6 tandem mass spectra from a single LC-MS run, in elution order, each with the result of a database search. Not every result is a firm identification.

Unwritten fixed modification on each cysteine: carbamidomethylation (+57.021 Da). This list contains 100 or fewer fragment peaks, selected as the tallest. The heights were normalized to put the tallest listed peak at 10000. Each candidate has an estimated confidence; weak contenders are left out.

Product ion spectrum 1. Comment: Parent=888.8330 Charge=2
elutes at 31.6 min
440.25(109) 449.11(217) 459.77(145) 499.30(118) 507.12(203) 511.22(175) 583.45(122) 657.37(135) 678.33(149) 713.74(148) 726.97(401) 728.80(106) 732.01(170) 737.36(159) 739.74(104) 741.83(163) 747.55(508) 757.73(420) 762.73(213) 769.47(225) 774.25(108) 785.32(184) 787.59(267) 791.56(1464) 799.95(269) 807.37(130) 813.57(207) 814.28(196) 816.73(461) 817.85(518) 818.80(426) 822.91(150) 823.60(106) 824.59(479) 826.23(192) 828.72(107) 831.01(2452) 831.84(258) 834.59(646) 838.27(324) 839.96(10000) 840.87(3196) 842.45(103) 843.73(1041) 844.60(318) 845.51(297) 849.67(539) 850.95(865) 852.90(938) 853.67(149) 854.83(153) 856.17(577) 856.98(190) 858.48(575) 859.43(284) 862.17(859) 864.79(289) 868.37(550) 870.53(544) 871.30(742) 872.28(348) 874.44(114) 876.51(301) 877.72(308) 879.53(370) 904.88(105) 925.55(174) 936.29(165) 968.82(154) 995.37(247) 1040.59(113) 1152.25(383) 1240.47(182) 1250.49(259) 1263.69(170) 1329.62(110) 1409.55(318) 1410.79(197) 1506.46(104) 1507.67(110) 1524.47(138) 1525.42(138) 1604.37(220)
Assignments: 1409.55 is y13; 762.73 is y14++; 856.17 is b8; 1152.25 is b10; 838.27 is b8-H2O; 995.37 is a9; 839.96 is prec-H3PO4++; 856.98 is b8 13C
Suggested sequence: HDDGTQSDS(ph)ENAGAHR
Assignment confidence: 45%
Next best: HDDGTQS(ph)DSENAGAHR, probability 30%; HDDGT(ph)QSDSENAGAHR, probability 10%
The site of the modification is ambiguous.

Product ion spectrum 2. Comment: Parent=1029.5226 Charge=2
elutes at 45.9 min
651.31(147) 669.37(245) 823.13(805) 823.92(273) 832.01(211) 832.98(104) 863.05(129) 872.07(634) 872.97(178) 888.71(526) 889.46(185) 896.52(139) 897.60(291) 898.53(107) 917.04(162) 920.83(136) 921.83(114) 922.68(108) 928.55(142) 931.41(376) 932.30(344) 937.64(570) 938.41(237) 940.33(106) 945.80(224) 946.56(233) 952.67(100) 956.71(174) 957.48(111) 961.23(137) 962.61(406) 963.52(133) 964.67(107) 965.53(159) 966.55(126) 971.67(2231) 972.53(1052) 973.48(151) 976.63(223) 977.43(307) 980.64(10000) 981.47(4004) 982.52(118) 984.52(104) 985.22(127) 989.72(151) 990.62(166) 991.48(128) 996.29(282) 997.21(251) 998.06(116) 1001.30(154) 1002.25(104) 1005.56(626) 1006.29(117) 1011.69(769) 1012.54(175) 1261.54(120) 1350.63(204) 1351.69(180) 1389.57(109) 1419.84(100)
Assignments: 669.37 is y6; 1350.63 is y12; 823.13 is y15-H3PO4++; 888.71 is y16-H3PO4++; 980.64 is prec-H3PO4++; 1351.69 is y12 13C
Suggested sequence: SPMPKS(ph)PVEEVKPKPEAK
Assignment confidence: 50%
Next best: S(ph)PMPKSPVEEVKPKPEAK, probability 45%
The site of the modification is ambiguous.

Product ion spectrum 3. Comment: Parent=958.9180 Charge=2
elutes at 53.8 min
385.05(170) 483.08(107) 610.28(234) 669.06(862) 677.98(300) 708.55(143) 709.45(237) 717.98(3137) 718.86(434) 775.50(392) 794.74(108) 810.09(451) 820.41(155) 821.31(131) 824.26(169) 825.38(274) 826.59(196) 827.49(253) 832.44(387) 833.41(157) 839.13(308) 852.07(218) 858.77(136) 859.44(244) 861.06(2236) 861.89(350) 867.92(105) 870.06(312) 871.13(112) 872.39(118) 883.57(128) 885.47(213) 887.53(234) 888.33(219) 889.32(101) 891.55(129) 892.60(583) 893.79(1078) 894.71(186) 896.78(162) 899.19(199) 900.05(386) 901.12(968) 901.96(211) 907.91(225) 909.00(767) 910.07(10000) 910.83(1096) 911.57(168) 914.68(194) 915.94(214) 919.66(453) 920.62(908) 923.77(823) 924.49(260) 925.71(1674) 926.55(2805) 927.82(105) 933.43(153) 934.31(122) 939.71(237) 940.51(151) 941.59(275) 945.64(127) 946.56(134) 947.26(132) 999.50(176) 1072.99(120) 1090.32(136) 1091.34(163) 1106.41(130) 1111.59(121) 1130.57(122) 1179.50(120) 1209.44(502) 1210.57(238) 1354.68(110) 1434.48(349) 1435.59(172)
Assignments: 832.44 is y8; 1209.44 is y11; 1434.48 is y13; 717.98 is y13++; 775.50 is y14++; 810.09 is y15-H3PO4++; 385.05 is b4-H3PO4; 610.28 is b6-H3PO4; 820.41 is b8-H3PO4; 901.12 is y9-H3PO4 or b8-NH3; 910.07 is prec-H3PO4++; 833.41 is y8 13C; 1210.57 is y11 13C; 1435.59 is y13 13C
Suggested sequence: SLS(ph)DPKPLS(ph)PTAEESAK
Assignment confidence: 75%
Next best: S(ph)LSDPKPLS(ph)PTAEESAK, probability 15%
The site of the modification is ambiguous.

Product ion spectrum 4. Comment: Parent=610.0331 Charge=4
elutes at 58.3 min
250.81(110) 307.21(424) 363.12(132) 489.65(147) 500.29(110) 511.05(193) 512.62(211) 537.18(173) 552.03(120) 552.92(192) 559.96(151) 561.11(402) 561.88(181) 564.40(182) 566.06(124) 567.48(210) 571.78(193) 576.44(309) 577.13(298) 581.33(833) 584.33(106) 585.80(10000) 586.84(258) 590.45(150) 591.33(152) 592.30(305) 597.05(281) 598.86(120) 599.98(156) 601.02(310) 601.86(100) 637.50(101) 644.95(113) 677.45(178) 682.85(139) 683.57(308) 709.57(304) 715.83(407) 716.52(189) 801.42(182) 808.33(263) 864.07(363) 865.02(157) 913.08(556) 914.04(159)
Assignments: 307.21 is y5++; 597.05 is y14+++; 913.08 is b14++; 864.07 is b14-H3PO4++; 576.44 is b14-H3PO4+++; 585.80 is prec-H3PO4++++
Suggested sequence: YEDIKS(ph)KEEQELHDIHSTR
Assignment confidence: 65%
Next best: Y(ph)EDIKSKEEQELHDIHSTR, probability 30%
The site of the modification is ambiguous.

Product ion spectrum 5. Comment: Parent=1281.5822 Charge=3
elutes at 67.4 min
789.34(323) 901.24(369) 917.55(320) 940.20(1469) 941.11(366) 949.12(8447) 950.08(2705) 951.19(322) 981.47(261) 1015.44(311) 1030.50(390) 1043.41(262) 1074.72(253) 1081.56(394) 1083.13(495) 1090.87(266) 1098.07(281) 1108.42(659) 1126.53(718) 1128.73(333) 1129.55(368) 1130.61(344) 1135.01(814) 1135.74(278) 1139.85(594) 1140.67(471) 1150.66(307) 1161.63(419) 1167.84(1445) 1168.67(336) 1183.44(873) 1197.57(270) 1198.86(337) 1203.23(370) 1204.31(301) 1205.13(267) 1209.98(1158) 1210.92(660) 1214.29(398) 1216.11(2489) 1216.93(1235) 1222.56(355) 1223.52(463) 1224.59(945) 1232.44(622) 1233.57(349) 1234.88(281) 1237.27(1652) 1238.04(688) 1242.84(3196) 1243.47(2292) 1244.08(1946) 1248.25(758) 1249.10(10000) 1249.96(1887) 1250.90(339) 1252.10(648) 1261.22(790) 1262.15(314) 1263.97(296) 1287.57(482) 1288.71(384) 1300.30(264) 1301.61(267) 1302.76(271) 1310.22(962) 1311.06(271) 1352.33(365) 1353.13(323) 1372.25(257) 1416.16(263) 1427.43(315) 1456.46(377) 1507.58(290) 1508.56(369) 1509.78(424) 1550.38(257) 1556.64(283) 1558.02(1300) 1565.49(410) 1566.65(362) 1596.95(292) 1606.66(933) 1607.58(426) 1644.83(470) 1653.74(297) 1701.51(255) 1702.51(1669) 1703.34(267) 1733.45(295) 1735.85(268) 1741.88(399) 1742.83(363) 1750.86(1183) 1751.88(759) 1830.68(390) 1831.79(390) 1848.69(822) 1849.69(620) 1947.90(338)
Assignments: 789.34 is y7; 917.55 is y8; 1287.57 is y11; 949.12 is y17++; 1083.13 is y19++; 1310.22 is y23++; 1644.83 is y28++; 1702.51 is y29++; 1750.86 is y30++; 1167.84 is y30+++; 1043.41 is b10; 1224.59 is b11; 940.20 is y17-H2O++; 1848.69 is b17-H3PO4; 1249.10 is prec-H3PO4+++; 1288.71 is y11 13C; 1849.69 is b17-H3PO4 13C
Suggested sequence: ATAVPDSLCKT(ph)PEDIST(ph)PPEGTKPCLQTPVTSER
Assignment confidence: 40%
Next best: ATAVPDSLCKT(ph)PEDIS(ph)TPPEGTKPCLQTPVTSER, probability 20%; ATAVPDS(ph)LCKTPEDIST(ph)PPEGTKPCLQTPVTSER, probability 20%; ATAVPDS(ph)LCKTPEDIS(ph)TPPEGTKPCLQTPVTSER, probability 10%
The site of the modification is ambiguous.

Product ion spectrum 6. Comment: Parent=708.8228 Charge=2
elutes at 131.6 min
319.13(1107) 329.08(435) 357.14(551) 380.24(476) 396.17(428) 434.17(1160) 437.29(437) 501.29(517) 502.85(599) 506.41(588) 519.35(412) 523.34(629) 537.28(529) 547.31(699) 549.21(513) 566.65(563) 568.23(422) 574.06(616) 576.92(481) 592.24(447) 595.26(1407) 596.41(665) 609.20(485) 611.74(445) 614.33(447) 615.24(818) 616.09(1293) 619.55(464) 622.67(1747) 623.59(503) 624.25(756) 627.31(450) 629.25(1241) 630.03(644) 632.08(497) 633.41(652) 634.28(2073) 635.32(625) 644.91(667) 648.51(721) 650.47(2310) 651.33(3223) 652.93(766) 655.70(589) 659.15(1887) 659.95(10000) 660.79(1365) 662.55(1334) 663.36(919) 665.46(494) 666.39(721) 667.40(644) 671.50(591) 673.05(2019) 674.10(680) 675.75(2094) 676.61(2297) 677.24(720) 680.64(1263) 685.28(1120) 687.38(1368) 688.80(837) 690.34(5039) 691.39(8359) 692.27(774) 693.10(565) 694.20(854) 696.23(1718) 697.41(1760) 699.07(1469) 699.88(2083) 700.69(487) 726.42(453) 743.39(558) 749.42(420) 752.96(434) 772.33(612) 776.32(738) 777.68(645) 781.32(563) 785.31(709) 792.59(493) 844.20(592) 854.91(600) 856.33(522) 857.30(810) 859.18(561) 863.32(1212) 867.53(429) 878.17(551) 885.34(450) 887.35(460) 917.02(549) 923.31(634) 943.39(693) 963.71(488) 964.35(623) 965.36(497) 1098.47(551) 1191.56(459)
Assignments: 319.13 is y3; 434.17 is y4; 547.31 is y5; 634.28 is y6; 776.32 is y8; 863.32 is y9; 964.35 is y10; 622.67 is y12++; 1098.47 is b11; 687.38 is y7-H2O; 614.33 is b7-H3PO4; 694.20 is b7-H2O; 685.28 is b8-H3PO4; 772.33 is b9-H3PO4; 885.34 is b10-H3PO4; 659.95 is prec-H3PO4++; 699.88 is prec-H2O++; 635.32 is y6 13C
Suggested sequence: TAS(ph)LTSAASIDGSR
Assignment confidence: 65%
Next best: TASLTSAAS(ph)IDGSR, probability 15%; T(ph)ASLTSAASIDGSR, probability 5%; TASLT(ph)SAASIDGSR, probability 5%
The site of the modification is ambiguous.

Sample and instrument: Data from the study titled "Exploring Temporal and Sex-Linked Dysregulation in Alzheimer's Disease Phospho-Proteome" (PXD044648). The sample originates from Mus musculus. Experimental condition: material: hippocampus; time: 9 months of age; extract: TiO2-enriched phosphopeptides. Digestion protease: trypsin. MS/MS on LTQ Orbitrap Elite, fragmentation by CID. The fragment scans are low resolution (about ±0.5 m/z).